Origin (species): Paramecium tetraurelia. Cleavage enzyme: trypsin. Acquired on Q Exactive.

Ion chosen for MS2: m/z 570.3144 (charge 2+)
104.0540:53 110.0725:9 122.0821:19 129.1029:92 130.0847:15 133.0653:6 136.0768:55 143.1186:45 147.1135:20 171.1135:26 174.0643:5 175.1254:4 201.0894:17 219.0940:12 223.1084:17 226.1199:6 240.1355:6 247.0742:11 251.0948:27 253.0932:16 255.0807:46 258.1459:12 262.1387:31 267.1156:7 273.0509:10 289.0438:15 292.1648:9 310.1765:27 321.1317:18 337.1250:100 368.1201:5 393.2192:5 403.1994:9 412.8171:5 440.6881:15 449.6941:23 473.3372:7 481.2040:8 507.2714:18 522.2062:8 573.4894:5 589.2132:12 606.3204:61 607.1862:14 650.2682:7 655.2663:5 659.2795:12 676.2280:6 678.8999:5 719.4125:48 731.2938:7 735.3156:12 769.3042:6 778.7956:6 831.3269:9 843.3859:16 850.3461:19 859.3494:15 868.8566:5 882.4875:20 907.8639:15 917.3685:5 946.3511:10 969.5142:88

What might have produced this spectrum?
AVSYIVNFAR
Posterior probability: 99%

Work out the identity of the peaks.
393.2192 y3; 507.2714 y4; 719.4125 y6; 882.4875 y7; 969.5142 y8; 171.1135 b2; 258.1459 b3; 240.1355 b3-18; 403.1994 b4-18; 143.1186 a2; 136.0768 immonium Y

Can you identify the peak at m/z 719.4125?
The peak at m/z 719.4125 is y6: the last 6 residues (IVNFAR), charge 1+.

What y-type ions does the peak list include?
y3, y4, y6, y7 and y8.

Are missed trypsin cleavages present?
No site was missed.

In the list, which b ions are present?
b2 and b3.